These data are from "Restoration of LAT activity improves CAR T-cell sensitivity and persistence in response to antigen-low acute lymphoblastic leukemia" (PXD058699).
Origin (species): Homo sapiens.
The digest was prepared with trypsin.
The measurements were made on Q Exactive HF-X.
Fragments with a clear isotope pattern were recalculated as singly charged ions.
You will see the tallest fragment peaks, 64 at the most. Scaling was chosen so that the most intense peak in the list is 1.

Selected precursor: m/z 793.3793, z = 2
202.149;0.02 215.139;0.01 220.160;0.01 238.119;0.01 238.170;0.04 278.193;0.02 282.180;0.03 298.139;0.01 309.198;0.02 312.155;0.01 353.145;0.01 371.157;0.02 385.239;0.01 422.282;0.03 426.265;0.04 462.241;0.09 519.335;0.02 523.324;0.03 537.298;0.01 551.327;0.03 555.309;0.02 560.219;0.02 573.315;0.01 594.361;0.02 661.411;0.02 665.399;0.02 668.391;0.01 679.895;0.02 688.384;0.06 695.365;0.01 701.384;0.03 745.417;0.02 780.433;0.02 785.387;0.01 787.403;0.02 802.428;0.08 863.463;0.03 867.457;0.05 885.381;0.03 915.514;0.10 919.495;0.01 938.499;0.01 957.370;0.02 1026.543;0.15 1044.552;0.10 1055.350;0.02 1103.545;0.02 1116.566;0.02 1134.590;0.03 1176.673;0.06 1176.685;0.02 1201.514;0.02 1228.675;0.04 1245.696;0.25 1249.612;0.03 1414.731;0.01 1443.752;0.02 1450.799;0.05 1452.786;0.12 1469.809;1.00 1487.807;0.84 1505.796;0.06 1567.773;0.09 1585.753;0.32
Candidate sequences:
#1 TR(+6)ES(ph)PLDTTNFSK(+4), probability 0.50
#2 T(ph)R(+6)ESPLDTTNFSK(+4), probability 0.10
Localization is not certain.
Neutral mass: 1584.744 Da
Assigned peaks (best match):
y2-18: 220.160
y2: 238.170
y3: 385.239
b4-98: 462.241
b4: 560.219
y6: 701.384
b7-98: 787.403
b7: 885.381
y9: 1026.543
b10-98: 1103.545
b10: 1201.514
precursor: 1585.753